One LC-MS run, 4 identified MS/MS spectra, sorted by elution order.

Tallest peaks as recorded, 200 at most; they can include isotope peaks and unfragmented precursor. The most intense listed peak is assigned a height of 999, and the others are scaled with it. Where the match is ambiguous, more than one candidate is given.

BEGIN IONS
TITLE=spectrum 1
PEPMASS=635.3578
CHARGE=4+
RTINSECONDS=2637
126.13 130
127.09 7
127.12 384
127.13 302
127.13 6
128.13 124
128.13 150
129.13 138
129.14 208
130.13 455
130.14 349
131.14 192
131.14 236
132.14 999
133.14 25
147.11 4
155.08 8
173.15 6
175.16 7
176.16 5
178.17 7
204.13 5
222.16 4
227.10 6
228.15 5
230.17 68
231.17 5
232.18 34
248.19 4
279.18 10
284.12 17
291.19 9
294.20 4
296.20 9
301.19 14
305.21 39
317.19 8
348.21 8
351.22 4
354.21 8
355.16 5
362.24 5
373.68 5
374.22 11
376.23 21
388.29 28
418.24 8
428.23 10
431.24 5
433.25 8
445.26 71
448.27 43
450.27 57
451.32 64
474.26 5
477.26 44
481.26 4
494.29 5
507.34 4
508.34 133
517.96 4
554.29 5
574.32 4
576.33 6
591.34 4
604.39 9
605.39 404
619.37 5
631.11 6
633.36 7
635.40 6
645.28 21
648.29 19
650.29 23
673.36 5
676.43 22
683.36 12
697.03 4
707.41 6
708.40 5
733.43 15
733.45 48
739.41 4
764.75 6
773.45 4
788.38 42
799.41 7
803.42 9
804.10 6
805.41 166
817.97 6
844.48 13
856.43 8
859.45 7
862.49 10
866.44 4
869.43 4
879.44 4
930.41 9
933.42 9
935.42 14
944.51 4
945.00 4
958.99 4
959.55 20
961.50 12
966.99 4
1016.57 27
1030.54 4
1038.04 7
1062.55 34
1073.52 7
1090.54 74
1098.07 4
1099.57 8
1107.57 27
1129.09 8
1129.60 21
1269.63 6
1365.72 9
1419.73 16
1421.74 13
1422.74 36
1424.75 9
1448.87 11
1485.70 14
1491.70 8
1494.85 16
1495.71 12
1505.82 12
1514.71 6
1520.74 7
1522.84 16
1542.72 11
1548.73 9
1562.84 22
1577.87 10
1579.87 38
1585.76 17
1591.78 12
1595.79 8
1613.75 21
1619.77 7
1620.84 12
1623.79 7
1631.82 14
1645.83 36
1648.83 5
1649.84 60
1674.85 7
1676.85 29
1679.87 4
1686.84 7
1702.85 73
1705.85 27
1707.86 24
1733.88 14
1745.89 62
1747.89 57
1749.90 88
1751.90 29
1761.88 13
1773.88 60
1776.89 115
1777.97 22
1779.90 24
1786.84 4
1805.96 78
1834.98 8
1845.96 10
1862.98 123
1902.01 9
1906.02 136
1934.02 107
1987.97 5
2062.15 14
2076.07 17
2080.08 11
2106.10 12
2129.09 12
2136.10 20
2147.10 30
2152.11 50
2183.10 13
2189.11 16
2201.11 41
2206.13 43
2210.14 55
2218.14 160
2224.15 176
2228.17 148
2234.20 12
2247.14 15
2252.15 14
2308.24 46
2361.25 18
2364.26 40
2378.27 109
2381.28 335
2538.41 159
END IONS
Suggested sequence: (tmtpro)-GDRGDVGEK(tmtpro)GPEGAPGK(tmtpro), 99%
Marked peaks: 126.13 -> reporter; 127.12 -> reporter; 127.13 -> reporter; 127.13 -> reporter; 128.13 -> reporter; 128.13 -> reporter; 129.13 -> reporter; 129.14 -> reporter; 130.13 -> reporter; 130.14 -> reporter; 131.14 -> reporter; 131.14 -> reporter; 132.14 -> reporter; 133.14 -> reporter; 284.12 -> internal GPE; 305.21 -> whole tag; 317.19 -> b3^2; 355.16 -> internal PEGA; 362.24 -> b1; 451.32 -> y1; 477.26 -> b2; 481.26 -> b7^2; 508.34 -> y2; 605.39 -> y3; 619.37 -> internal GEK(tmtpro); 631.11 -> precursor-17^4; 633.36 -> b3; 673.36 -> b4-17; 676.43 -> y4; 733.45 -> y5; 788.38 -> b5-17; 805.41 -> b5; 817.97 -> y11^2; 844.48 -> y6-18; 862.49 -> y6; 958.99 -> b14-17^2; 959.55 -> y7; 961.50 -> b7; 1016.57 -> y8; 1062.55 -> a8; 1073.52 -> b8-17; 1090.54 -> b8; 1448.87 -> y9; 1494.85 -> a9; 1505.82 -> b9-17; 1522.84 -> b9; 1562.84 -> b10-17; 1579.87 -> b10; 1777.97 -> a12; 1805.96 -> b12; 1834.98 -> a13; 1845.96 -> b13-17; 1862.98 -> b13; 1906.02 -> a14; 1934.02 -> b14; 2062.15 -> y15; 2538.41 -> precursor

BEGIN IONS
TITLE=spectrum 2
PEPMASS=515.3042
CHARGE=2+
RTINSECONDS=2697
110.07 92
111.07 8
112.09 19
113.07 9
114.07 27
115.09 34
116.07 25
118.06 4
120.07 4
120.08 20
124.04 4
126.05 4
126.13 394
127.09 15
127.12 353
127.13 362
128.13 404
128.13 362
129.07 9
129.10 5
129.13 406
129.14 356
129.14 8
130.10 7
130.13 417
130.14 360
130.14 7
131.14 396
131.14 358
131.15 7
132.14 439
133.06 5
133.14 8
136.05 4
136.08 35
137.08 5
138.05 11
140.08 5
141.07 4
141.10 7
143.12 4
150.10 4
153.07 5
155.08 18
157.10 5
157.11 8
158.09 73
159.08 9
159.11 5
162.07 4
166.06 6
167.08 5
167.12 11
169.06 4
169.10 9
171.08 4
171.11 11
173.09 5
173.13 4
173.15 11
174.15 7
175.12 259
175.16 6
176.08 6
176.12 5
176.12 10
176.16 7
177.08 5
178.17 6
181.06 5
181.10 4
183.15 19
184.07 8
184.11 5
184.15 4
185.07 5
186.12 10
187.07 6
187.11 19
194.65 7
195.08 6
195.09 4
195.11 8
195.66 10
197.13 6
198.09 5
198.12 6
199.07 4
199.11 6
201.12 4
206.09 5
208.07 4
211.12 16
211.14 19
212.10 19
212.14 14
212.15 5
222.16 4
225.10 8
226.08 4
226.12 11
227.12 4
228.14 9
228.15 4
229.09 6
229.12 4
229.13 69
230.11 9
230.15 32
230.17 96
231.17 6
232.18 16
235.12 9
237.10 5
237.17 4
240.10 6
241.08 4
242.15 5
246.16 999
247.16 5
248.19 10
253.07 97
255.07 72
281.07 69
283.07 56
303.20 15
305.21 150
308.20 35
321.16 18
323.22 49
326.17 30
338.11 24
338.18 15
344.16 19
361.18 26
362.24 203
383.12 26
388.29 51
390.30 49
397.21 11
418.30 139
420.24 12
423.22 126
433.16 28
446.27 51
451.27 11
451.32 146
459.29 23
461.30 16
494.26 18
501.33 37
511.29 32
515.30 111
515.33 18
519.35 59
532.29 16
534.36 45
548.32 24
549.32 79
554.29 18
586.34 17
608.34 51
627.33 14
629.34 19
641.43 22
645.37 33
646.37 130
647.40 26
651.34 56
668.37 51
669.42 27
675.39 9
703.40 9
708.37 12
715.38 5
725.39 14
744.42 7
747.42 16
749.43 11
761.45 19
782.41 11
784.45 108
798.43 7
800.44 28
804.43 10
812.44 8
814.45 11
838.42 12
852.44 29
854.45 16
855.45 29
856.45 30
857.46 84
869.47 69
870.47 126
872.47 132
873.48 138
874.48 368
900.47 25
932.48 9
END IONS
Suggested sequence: (tmtpro)-GPPLDAR, 95%
Marked peaks: 112.09 -> immonium R-17; 126.13 -> reporter; 127.12 -> reporter; 127.13 -> reporter; 128.13 -> reporter; 128.13 -> reporter; 129.13 -> reporter; 129.14 -> reporter; 129.14 -> reporter; 130.13 -> reporter; 130.14 -> reporter; 130.14 -> reporter; 131.14 -> reporter; 131.14 -> reporter; 131.15 -> reporter; 132.14 -> reporter; 133.14 -> reporter; 157.11 -> y1-18; 158.09 -> y1-17; 175.12 -> y1; 228.14 -> y2-18; 229.13 -> y2-17; 246.16 -> y2; 247.16 -> y2 isotope; 305.21 -> whole tag; 308.20 -> internal PPL; 326.17 -> internal PLD; 344.16 -> y3-17; 361.18 -> y3; 362.24 -> b1; 397.21 -> internal PLDA; 423.22 -> internal PPLD; 459.29 -> b2; 494.26 -> internal PPLDA; 515.30 -> precursor^2; 554.29 -> y5-17; 641.43 -> a4; 651.34 -> y6-17; 668.37 -> y6; 669.42 -> b4; 784.45 -> b5

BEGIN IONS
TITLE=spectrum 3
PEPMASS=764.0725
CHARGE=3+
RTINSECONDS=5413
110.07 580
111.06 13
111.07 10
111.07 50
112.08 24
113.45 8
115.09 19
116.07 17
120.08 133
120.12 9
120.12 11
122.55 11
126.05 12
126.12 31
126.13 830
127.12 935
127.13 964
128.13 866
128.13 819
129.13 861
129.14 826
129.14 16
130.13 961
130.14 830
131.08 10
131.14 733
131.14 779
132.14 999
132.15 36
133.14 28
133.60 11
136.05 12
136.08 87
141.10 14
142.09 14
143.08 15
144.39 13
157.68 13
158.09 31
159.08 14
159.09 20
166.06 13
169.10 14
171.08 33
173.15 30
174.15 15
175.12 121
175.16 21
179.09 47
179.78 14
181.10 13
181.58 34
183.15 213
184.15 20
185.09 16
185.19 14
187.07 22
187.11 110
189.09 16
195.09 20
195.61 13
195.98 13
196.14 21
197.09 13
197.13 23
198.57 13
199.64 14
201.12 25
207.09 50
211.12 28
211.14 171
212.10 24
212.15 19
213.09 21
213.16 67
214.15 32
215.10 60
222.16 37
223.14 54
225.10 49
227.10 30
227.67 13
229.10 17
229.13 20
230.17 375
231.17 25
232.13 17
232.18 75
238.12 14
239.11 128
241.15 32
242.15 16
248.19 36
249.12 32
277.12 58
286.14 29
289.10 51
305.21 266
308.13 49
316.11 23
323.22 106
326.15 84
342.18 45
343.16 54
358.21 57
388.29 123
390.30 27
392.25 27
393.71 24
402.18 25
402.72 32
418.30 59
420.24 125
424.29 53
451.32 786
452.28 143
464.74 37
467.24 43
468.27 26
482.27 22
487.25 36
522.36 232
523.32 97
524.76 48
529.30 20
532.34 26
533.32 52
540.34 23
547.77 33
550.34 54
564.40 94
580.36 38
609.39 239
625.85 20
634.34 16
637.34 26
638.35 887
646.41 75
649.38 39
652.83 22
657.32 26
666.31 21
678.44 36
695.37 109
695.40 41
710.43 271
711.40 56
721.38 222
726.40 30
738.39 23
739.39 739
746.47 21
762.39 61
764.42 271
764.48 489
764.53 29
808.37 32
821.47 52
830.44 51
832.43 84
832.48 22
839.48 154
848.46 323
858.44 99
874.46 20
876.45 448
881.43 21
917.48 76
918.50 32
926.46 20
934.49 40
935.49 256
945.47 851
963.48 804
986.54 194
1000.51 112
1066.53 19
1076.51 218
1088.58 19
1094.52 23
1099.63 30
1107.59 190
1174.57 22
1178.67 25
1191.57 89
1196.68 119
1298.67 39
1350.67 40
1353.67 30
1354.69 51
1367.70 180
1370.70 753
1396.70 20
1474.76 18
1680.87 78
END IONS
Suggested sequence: (tmtpro)-FADTHSMPLFETSAK(tmtpro), 99%
Marked peaks: 110.07 -> immonium H; 111.07 -> immonium H isotope; 120.08 -> immonium F; 126.12 -> reporter; 126.13 -> reporter; 127.12 -> reporter; 127.13 -> reporter; 128.13 -> reporter; 128.13 -> reporter; 129.13 -> reporter; 129.14 -> reporter; 129.14 -> reporter; 130.13 -> reporter; 130.14 -> reporter; 131.08 -> internal SA-28; 131.14 -> reporter; 131.14 -> reporter; 132.14 -> reporter; 132.15 -> reporter; 133.14 -> reporter; 159.08 -> internal SA; 171.08 -> internal TS-18; 183.15 -> internal PL-28; 184.15 -> internal PL-28 isotope; 187.07 -> internal AD; 189.09 -> internal TS; 207.09 -> internal HS-18; 211.12 -> internal TH-28; 211.14 -> internal PL; 212.15 -> internal PL isotope; 225.10 -> internal HS; 229.10 -> internal MP; 239.11 -> internal TH; 249.12 -> internal FE-28; 277.12 -> internal FE; 305.21 -> whole tag; 308.13 -> internal THS-18; 326.15 -> internal THS; 342.18 -> internal MPL; 358.21 -> internal PLF; 420.24 -> y5^2; 424.29 -> a1; 451.32 -> y1; 452.28 -> b1; 487.25 -> internal PLFE; 522.36 -> y2; 523.32 -> b2; 547.77 -> b7^2; 609.39 -> y3; 638.35 -> b3; 652.83 -> b9^2; 710.43 -> y4; 711.40 -> a4; 721.38 -> b4-18; 739.39 -> b4; 821.47 -> y5-18; 839.48 -> y5; 848.46 -> a5; 858.44 -> b5-18; 876.45 -> b5; 935.49 -> a6; 945.47 -> b6-18; 963.48 -> b6; 986.54 -> y6; 1066.53 -> a7; 1076.51 -> b7-18; 1094.52 -> b7; 1099.63 -> y7; 1178.67 -> y8-18; 1191.57 -> b8; 1196.68 -> y8
Further peaks fit a co-eluting peptide: (tmtpro)-DIIC(cam)QIAYAR [z=2] - 175.12 -> y1; 533.32 -> b2; 646.41 -> b3; 881.43 -> y7; 934.49 -> b5; 1107.59 -> y9

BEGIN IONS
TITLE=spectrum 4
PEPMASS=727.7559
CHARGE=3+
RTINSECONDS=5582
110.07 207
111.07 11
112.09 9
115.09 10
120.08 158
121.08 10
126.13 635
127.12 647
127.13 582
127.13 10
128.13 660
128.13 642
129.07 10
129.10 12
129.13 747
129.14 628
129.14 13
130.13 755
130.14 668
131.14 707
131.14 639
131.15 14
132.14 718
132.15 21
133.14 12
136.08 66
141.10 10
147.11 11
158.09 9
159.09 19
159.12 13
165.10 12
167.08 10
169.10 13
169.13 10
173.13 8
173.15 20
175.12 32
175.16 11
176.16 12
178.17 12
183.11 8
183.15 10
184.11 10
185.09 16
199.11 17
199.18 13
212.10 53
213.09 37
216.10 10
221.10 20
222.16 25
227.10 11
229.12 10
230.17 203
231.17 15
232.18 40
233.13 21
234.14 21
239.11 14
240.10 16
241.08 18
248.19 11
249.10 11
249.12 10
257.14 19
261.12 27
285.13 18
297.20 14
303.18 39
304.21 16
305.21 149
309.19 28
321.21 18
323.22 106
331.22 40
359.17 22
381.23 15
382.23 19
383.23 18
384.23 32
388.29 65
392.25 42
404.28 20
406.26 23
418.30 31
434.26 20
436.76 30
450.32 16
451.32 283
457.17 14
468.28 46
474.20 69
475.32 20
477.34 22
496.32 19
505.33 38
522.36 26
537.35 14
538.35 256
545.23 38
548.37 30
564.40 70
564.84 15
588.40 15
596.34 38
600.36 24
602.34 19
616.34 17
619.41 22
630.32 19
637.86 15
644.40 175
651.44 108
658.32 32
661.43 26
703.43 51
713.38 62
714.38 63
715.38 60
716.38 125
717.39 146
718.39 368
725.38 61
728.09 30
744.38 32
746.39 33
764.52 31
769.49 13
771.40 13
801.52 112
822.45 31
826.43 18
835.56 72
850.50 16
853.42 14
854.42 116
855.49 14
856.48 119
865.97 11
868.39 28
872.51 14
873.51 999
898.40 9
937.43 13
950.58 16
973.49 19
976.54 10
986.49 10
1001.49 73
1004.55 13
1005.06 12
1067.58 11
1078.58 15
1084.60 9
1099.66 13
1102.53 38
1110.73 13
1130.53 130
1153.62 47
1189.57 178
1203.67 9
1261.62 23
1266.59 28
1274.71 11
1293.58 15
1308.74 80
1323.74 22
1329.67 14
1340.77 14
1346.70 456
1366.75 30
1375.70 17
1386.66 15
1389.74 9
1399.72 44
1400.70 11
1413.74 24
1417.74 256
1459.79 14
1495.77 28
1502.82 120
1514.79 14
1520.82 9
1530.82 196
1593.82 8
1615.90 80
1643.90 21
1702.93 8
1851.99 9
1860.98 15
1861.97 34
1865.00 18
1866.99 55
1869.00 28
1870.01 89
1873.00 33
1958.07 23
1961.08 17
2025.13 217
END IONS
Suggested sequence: (tmtpro)-SLRPDPNFDALISK(tmtpro), 99%
Marked peaks: 112.09 -> immonium R-17; 120.08 -> immonium F; 121.08 -> immonium F isotope; 126.13 -> reporter; 127.12 -> reporter; 127.13 -> reporter; 127.13 -> reporter; 128.13 -> reporter; 128.13 -> reporter; 129.13 -> reporter; 129.14 -> reporter; 129.14 -> reporter; 130.13 -> reporter; 130.14 -> reporter; 131.14 -> reporter; 131.14 -> reporter; 131.15 -> reporter; 132.14 -> reporter; 132.15 -> reporter; 133.14 -> reporter; 184.11 -> internal PN-28; 185.09 -> internal PD-28; 212.10 -> internal PN; 213.09 -> internal PD; 305.21 -> whole tag; 331.22 -> b3^2; 359.17 -> internal PNF; 392.25 -> b1; 451.32 -> y1; 474.20 -> internal DPNF; 477.34 -> a2; 505.33 -> b2; 538.35 -> y2; 545.23 -> internal PNFDA; 616.34 -> b8^2; 644.40 -> b3-17; 651.44 -> y3; 658.32 -> internal PNFDAL; 661.43 -> b3; 764.52 -> y4; 822.45 -> b12^2; 835.56 -> y5; 856.48 -> b5-17; 865.97 -> b13^2; 873.51 -> b5; 950.58 -> y6; 1067.58 -> b7-17; 1084.60 -> b7; 1308.74 -> y9; 1329.67 -> b9-17; 1346.70 -> b9; 1389.74 -> a10; 1399.72 -> b10-18; 1400.70 -> b10-17; 1417.74 -> b10; 1502.82 -> y11-18; 1520.82 -> y11; 1530.82 -> b11; 1615.90 -> a12; 1643.90 -> b12
Further peaks fit a co-eluting peptide: (tmtpro)-YQEEFEHFQQELDK(tmtpro)K(tmtpro) [z=4] - 596.34 -> b2; 725.38 -> b3; 854.42 -> b4; 1001.49 -> b5; 1130.53 -> b6

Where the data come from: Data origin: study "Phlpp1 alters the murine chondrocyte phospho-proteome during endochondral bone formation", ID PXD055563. The specimen is from Mus musculus. Protein digestion was performed with trypsin. The peptides were measured on Orbitrap Fusion Lumos.